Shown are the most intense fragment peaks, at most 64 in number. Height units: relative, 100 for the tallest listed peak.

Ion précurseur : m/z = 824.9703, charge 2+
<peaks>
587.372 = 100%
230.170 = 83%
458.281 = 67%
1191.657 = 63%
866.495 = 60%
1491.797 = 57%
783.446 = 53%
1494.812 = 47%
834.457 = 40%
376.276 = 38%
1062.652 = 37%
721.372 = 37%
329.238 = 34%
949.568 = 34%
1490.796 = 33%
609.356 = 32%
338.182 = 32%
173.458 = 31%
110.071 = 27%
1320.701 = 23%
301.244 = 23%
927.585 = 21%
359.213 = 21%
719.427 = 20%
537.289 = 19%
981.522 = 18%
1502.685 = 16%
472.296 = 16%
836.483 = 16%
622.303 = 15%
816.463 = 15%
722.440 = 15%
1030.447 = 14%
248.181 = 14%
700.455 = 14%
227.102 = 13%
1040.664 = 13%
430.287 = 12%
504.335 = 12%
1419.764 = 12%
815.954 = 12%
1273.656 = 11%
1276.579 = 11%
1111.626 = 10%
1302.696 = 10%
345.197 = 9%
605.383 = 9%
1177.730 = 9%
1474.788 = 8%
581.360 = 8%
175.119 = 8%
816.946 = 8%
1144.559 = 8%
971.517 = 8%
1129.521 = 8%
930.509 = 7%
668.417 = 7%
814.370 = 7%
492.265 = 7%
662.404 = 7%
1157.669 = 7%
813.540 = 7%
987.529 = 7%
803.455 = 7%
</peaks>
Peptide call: (+229.16)-VEPLDFGGTQK(+229.16)
Confidence: high, 99%
Modified residues: a TMT 6/10/11-plex tag on the N-terminus and a TMT 6/10/11-plex tag on K11
Elemental formula: C69[13C]8H123N15[15N]2O22
Precursor mass error: +1.4 ppm
Cleavages seen: 9 of 10
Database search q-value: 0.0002
Protein: Beta-hexosaminidase subunit beta (HEXB, P07686)
Location: 466-476
Precursor neutral mass: 1647.926 Da
Order not fixed by the main ion series: P3-L4
Peak annotations: 376.276 [y1]; 504.335 [y2]; 605.383 [y3]; 662.404 [y4]; 719.427 [y5]; 866.495 [y6]; 981.522 [y7]; 1191.657 [y9]; 1320.701 [y10]; 329.238 [b1]; 458.281 [b2]; 668.417 [b4]; 783.446 [b5]; 930.509 [b6]; 987.529 [b7]; 1273.656 [b10]; 587.372 [y3-H2O]; 1302.696 [y10-H2O]; 301.244 [a1]; 430.287 [a2]; 816.463 [p-NH3++]; 227.102 [EP internal]; 230.170 [whole tag]
Another precursor seems to contribute: (+229.16)-ELHINLIPNK(+229.16), 2+, precursor 825.01. Ions: 472.296 [b2]; 609.356 [b3]; 700.455 [y4]; 722.440 [b4]; 813.540 [y5]; 836.483 [b5]; 927.585 [y6]; 949.568 [b6]; 1040.664 [y7]; 1062.652 [b7]; 1177.730 [y8]

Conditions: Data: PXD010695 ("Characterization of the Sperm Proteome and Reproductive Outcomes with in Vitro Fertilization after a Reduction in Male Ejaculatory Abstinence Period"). Sample species: Homo sapiens. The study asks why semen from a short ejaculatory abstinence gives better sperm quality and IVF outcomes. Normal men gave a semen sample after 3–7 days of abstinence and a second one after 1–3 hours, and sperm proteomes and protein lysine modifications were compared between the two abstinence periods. Conditions of this sample: material: sperm from semen; clinical group: normal. Proteolysis was carried out with trypsin. MS/MS on Orbitrap Fusion, fragmentation by HCD.